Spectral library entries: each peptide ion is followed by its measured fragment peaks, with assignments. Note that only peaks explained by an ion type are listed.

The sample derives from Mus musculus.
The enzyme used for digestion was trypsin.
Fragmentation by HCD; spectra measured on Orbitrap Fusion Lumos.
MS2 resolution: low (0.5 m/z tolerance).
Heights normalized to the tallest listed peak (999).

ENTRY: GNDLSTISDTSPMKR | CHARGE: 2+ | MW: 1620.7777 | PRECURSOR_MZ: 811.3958
172.30 ... 117 b2
175.19 ... 380 y1
287.05 ... 715 b3
400.32 ... 445 b4
531.40 ... 228 y4
588.24 ... 307 b6
611.99 ... 432 y11++
719.49 ... 226 y6
802.71 ... 558 prec-H2O++
921.43 ... 999 y8
922.47 ... 209 y8 isotope
1034.47 ... 367 y9
1135.78 ... 269 y10
1222.73 ... 578 y11
1223.75 ... 183 y11 isotope
Confidence in the match: 0.99